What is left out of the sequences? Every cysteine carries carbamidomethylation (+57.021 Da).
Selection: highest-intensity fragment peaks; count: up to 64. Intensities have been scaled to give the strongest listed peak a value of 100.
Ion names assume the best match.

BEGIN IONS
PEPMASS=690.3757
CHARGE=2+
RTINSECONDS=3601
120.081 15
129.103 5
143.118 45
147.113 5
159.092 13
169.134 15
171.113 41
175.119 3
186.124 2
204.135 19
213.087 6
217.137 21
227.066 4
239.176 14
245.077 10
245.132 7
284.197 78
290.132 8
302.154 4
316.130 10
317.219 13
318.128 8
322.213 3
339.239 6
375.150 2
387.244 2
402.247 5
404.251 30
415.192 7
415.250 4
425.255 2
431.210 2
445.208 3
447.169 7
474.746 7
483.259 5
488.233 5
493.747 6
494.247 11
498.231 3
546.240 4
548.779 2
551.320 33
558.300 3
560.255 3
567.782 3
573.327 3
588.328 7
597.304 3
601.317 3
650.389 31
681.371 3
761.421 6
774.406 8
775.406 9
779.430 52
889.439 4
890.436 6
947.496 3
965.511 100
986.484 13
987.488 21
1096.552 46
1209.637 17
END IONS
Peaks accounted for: [(120.08, "F immonium"), (129.10, "y1-H2O"), (143.12, "a2"), (147.11, "y1"), (159.09, "W immonium"), (171.11, "b2"), (186.12, "y2-H2O"), (204.14, "y2"), (217.14, "int LM-CO"), (245.13, "int LM"), (284.20, "b3"), (290.13, "int MW-CO"), (316.13, "int WE"), (317.22, "y3"), (318.13, "int MW"), (404.25, "y4"), (431.21, "int LMW"), (447.17, "int MWE"), (474.75, "y8-NH3^2"), (483.26, "y8^2"), (546.24, "int MWEV"), (548.78, "y9^2"), (551.32, "y5"), (560.26, "int LMWE"), (573.33, "a5"), (601.32, "b5"), (650.39, "y6"), (681.37, "p-H2O^2"), (761.42, "y7-H2O"), (779.43, "y7"), (947.50, "y8-H2O"), (965.51, "y8"), (1096.55, "y9"), (1209.64, "y10")]
Candidate: GILMWEVFSLGK, probability 0.99
Modified residues: none
Chemical formula: C66H102N14O16S
Monoisotopic mass: 1378.7319 Da
Error: +3.6 ppm
Share of listed intensity explained: 77%
Bond coverage: 10 of 11
Source protein: Cytoplasmic tyrosine-protein kinase BMX (BMX, P51813)
Protein positions: 599-610
Precursor neutral mass: 1378.737 Da
Residues the ladder does not order: G1-I2

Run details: Sampled organism(s): Homo sapiens. Fragmented using HCD.